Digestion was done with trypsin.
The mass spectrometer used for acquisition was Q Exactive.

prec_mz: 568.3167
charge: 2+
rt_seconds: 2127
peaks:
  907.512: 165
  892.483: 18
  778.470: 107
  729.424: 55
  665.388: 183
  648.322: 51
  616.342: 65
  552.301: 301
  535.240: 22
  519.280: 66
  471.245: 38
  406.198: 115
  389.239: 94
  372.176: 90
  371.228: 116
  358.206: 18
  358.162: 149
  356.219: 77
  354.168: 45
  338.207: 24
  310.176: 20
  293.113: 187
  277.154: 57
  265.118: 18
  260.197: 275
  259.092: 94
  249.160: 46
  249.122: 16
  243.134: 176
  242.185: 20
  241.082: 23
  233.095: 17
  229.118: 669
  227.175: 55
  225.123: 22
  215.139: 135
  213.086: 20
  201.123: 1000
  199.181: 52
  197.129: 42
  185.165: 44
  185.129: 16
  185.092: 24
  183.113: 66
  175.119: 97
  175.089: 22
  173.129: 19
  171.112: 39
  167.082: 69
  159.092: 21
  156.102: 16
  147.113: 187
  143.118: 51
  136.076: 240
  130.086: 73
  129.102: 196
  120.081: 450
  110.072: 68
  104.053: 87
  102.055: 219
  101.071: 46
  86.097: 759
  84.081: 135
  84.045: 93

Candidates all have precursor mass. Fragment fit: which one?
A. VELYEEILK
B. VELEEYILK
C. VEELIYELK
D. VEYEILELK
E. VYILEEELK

VEELIYELK, labeled C. b and y ion matches: 4 for A, 6 for B, 10 for C, 5 for D and 3 for E.

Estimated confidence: 0.99
Peak assignments: imm. E-H2O at 84.045, imm. K-NH3 at 84.081, imm. L/I at 86.097, imm. E at 102.055, y1-H2O at 129.102, y1-NH3 at 130.086, imm. Y at 136.076, y1 at 147.113, LI-CO internal at 199.181, a2 at 201.123, EL-CO internal at 215.139, EL-H2O internal at 225.123, LI internal at 227.175, b2 at 229.118, EE-H2O internal at 241.082, y2-H2O at 242.185, EL internal at 243.134, IY-CO internal at 249.160, EE internal at 259.092, y2 at 260.197, YE-CO internal at 265.118, IY internal at 277.154, YE internal at 293.113, ELI-H2O internal at 338.207, EEL-H2O internal at 354.168, ELI internal at 356.219, b3 at 358.162, y3-H2O at 371.228, EEL internal at 372.176, y3 at 389.239, IYE internal at 406.198, b4 at 471.245, ELIY internal at 519.280, y4 at 552.301, y5 at 665.388, y6 at 778.470, y7 at 907.512